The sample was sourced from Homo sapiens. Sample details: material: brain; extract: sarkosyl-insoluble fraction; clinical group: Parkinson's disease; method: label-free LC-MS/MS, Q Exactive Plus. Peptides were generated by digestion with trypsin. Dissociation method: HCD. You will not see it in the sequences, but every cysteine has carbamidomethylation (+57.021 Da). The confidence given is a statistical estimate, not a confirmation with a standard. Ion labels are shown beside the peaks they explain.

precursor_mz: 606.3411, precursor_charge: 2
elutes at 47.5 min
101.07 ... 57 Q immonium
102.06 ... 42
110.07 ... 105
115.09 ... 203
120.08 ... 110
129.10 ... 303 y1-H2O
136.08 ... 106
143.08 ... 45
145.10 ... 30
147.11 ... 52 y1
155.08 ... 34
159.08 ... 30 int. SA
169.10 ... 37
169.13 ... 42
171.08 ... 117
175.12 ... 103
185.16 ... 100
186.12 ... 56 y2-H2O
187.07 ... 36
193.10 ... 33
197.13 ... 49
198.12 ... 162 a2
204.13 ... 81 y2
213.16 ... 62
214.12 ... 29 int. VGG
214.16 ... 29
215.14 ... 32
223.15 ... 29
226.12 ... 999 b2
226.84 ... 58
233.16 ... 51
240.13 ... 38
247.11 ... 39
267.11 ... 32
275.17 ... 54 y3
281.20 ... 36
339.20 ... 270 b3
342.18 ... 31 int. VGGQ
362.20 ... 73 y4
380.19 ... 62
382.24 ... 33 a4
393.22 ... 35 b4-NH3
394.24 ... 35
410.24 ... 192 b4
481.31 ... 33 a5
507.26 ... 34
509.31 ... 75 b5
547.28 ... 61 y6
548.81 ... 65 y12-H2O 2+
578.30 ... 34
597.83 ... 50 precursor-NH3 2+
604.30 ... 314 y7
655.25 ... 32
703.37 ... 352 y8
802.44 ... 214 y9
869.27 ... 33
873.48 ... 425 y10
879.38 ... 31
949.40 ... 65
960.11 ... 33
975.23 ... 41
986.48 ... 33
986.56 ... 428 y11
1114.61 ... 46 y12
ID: PQIAVVGGQSAGK
Chance of being right: 0.99
Chemical formula: C52H90N16O17
Calculated monoisotopic mass: 1210.6670 Da
Mass error: +0.5 ppm
Observed mass: 1210.668 Da